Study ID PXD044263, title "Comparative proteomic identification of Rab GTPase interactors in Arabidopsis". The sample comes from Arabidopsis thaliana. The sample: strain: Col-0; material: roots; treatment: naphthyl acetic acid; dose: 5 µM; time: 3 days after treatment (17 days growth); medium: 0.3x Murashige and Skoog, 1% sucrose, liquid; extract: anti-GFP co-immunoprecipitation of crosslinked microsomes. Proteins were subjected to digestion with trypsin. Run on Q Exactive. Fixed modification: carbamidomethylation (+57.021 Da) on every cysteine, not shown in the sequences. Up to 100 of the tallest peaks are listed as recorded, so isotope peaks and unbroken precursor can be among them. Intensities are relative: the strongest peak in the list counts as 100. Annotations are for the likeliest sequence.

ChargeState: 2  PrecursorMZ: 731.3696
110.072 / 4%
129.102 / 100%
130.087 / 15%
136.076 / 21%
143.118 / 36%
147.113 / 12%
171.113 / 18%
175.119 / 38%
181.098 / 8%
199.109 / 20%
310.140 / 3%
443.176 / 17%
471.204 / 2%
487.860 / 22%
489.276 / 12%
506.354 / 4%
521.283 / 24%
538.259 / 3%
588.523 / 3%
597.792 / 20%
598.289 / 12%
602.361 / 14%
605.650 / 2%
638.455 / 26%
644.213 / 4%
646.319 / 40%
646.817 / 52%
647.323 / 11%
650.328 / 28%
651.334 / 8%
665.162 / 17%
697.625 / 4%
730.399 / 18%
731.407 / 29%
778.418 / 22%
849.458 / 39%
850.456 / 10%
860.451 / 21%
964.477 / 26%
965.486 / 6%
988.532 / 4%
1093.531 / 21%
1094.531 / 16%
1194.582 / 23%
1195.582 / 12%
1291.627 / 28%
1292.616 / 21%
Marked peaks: 143.118 = a2; 171.113 = b2; 175.119 = y1; 181.098 = internal PT-H2O; 199.109 = internal PT; 443.176 = internal PTED; 521.283 = y4; 538.259 = y9-H2O^2; 597.792 = y10^2; 598.289 = y10^2 isotope; 646.319 = y11^2; 646.817 = y11^2 isotope; 647.323 = y11^2 2nd isotope; 650.328 = y5; 651.334 = y5 isotope; 778.418 = y6; 849.458 = y7; 850.456 = y7 isotope; 964.477 = y8; 965.486 = y8 isotope; 1093.531 = y9; 1094.531 = y9 isotope; 1194.582 = y10; 1195.582 = y10 isotope; 1291.627 = y11
Candidates:
1. AVPTEDAKEFAQR | secure, 99%
PTMs: none
Precursor mass error: -0.9 ppm
Explained intensity: 60%
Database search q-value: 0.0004
From protein: Ras-related protein RABA4c (RABA4C, Q9FE79)
Location: 137-149
Taxon: Arabidopsis thaliana
Order not fixed by the main ion series: A1-V2, F10-Q12